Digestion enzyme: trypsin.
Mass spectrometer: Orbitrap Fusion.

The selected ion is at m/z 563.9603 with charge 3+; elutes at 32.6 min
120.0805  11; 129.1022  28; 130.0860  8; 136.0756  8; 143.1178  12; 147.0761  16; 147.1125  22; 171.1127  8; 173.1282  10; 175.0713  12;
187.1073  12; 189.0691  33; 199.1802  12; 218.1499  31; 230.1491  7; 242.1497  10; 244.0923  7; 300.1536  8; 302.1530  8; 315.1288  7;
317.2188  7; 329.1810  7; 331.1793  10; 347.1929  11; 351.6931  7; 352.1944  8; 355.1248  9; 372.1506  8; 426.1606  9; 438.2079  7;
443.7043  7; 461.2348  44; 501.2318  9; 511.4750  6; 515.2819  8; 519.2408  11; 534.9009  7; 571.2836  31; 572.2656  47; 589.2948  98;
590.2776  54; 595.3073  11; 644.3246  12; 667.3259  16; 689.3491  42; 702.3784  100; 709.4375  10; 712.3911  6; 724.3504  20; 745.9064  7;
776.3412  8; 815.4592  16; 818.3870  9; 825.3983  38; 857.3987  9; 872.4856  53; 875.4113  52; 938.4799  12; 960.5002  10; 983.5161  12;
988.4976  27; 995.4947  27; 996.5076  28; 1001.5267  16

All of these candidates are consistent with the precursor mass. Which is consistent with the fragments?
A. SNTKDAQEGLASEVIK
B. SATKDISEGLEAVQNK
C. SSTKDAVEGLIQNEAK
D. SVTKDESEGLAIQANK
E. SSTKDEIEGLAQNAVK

(C)
b and y ions matched: 1 for A, 1 for B, 18 for C, 2 for D and 4 for E.

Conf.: secure
Marked peaks: 129.1022 = y1-H2O, 130.0860 = y1-NH3, 143.1178 = int(AV-CO), 147.0761 = a2, 147.1125 = y1, 171.1127 = int(AV), 175.0713 = b2, 218.1499 = y2, 230.1491 = int(TK), 242.1497 = int(IQ), 244.0923 = int(NE), 300.1536 = int(AVE), 315.1288 = int(NEA), 329.1810 = y3-H2O, 347.1929 = y3, 351.6931 = y6^2+, 372.1506 = int(QNE), 438.2079 = b9^2+, 461.2348 = y4, 501.2318 = b5-H2O, 519.2408 = b5, 571.2836 = y5-H2O, 572.2656 = b6-H2O, 589.2948 = y5, 590.2776 = b6, 689.3491 = b7, 702.3784 = y6, 815.4592 = y7, 818.3870 = b8, 857.3987 = b9-H2O, 872.4856 = y8, 875.4113 = b9, 960.5002 = a10, 983.5161 = y9-H2O, 988.4976 = b10, 1001.5267 = y9